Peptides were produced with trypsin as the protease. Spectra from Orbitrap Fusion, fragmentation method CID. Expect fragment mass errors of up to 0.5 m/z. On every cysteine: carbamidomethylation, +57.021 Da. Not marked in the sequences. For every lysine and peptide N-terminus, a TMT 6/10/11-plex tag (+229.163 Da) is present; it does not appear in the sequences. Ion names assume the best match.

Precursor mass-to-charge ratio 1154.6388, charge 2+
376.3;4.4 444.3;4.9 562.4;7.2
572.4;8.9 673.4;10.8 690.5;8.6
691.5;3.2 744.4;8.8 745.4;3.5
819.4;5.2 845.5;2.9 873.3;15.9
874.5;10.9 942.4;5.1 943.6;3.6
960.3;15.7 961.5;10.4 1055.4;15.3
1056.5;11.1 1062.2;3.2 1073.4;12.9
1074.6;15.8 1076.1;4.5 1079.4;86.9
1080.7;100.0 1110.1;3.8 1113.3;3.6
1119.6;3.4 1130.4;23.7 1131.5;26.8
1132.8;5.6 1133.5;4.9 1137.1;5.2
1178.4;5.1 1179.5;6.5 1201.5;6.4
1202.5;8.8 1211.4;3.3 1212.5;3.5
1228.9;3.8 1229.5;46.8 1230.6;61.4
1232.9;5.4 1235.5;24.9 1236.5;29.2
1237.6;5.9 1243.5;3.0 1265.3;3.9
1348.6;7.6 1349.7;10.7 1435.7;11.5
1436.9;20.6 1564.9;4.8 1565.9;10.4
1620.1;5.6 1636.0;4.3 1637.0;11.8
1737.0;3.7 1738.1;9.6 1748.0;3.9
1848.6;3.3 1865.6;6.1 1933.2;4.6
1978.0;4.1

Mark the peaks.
[(819.4, "y4"), (1079.4, "y6 +PY"), (1178.4, "y7 +V"), (1235.5, "y8 +G"), (1348.6, "y9 +L"), (1435.7, "y10 +S"), (1978.0, "y15"), (444.3, "b2 +TI"), (572.4, "b3 +Q"), (673.4, "b4 +T"), (744.4, "b5 +A"), (873.3, "b6 +E"), (960.3, "b7 +S"), (1073.4, "b8 +L"), (1130.4, "b9 +G"), (1229.5, "b10 +V"), (942.4, "b7-H2O"), (1055.4, "b8-H2O"), (1113.3, "b9-NH3"), (1211.4, "b10-H2O"), (1212.5, "b10-NH3"), (845.5, "a6"), (1201.5, "a10"), (745.4, "b5 iso1"), (874.5, "b6 iso1"), (943.6, "b7-H2O iso1"), (961.5, "b7 iso1"), (1056.5, "b8-H2O iso1")]

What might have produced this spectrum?
TIQTAESLGVPYEQWK
Match confidence: very high